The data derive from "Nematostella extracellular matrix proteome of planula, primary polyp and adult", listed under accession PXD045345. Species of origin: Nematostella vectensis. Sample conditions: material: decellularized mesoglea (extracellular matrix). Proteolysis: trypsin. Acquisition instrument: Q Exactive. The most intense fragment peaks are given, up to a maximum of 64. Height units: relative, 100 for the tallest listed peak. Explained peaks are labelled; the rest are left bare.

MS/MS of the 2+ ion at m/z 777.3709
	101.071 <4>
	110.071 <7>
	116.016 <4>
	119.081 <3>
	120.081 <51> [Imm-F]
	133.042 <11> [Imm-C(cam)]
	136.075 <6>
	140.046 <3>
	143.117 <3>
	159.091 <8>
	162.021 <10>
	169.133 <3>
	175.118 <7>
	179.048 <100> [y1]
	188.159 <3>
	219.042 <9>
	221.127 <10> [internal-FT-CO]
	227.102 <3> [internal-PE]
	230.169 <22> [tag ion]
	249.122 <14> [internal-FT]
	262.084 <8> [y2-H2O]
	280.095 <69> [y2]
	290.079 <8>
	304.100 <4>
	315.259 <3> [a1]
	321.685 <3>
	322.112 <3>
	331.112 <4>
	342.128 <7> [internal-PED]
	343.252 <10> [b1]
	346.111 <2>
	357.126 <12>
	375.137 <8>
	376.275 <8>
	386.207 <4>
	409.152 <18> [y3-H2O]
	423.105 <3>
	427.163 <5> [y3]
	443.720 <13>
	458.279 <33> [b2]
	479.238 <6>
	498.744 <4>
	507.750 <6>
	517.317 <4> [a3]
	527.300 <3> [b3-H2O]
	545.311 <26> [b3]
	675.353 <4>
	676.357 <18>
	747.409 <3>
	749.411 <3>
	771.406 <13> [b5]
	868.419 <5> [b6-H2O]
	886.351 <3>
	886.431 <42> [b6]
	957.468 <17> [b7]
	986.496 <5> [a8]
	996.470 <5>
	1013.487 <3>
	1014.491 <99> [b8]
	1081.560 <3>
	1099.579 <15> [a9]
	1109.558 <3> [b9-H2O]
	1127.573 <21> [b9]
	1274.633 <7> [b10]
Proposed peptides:
1) [TMT6plex]-IDSPEDAGIFTC[Carbamidomethyl] [99%]
PTMs: a TMT 6/10/11-plex tag on the N-terminus and carbamidomethylation on C12
Error: -0.6 ppm
Explained intensity: 76%
Protein: Ig-like domain-containing protein (NEMVEDRAFT_v1g246645, A7SPS4)
Taxon: Nematostella vectensis
Termini: one end was not made by the enzyme
Residues the ladder does not order: P4-E5